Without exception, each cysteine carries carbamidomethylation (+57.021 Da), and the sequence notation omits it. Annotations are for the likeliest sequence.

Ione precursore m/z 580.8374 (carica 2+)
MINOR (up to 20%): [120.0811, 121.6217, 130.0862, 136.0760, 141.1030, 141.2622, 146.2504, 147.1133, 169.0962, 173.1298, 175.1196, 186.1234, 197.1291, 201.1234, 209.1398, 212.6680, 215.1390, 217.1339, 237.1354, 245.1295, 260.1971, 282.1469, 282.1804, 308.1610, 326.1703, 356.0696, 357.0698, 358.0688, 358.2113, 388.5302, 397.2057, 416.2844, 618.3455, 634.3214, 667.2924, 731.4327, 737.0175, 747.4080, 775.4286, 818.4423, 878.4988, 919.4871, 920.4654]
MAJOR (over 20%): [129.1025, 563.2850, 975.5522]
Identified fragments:
y1 +K 147.11
y2 +I 260.20
y4 +GV 416.28
y6 +SD 618.35
y7 +L 731.43
y8 +F 878.50
y9 +P 975.55
b2 +GK 186.12
y1-H2O 129.10
y1-NH3 130.09
b2-NH3 169.10
int LS-CO 173.13
int LS 201.12
int PF-CO 217.13
int PF 245.13
int PFL 358.21
imm F 120.08
Best match: GKPFLSDGVIK (0.99)
Modified residues: none; Elemental formula: C54H89N13O15; Precursor error: +0.1 ppm; Bond coverage: 7 of 10; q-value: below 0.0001; Protein's organism: Trichoplusia ni

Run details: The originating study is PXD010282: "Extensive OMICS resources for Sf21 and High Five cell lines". Species in the dataset: Spodoptera frugiperda and Trichoplusia ni. The sample: strain: High Five; material: cells; extract: tryptic peptides, high pH reversed-phase prefractionated; method: MaxQuant Andromeda peak list, HCD FTMS. The peptides result from digestion with trypsin. Peaks come from MaxQuant's processed lists, in which most multiply charged fragments are given as 1+.